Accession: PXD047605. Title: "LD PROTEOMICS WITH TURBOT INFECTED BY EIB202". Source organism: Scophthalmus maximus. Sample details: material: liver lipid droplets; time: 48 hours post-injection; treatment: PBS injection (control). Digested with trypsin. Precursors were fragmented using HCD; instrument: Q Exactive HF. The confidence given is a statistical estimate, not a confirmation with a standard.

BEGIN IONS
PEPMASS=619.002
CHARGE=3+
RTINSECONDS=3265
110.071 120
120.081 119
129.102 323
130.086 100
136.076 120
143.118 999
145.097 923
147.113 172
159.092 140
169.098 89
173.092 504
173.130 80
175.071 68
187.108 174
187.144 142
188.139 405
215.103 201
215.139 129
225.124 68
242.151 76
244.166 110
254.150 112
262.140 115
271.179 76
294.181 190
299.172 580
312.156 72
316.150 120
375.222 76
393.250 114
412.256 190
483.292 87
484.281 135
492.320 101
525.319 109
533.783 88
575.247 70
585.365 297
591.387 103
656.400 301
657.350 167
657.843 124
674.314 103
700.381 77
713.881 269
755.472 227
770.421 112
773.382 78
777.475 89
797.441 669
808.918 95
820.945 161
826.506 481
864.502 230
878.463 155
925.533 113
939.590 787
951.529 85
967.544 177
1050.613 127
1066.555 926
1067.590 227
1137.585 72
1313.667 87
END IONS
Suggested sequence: VDTIISDWKPPEVIDK, 0.99
Chemical formula: C85H135N19O27
Theoretical neutral mass: 1853.9775 Da
Intensity explained: 24%
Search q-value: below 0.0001
Protein: Putative SEC14-like protein 2 (sec14l7, A0A2U9BAF6)
Protein positions: 68-83
Residues the ladder does not order: S6-W8, P11-V13
Peaks accounted for:
797.441 → y7
129.102 → y1-18
713.881 → y12^2+
215.103 → b2
187.108 → a2
147.113 → y1
657.350 → y11^2+
820.945 → y14^2+
878.463 → y15^2+
159.092 → imm(W)
316.150 → b3
262.140 → y2
925.533 → y8
770.421 → y13^2+
130.086 → y1-17
1313.667 → y11
700.381 → y6
375.222 → y3
1137.585 → b10-18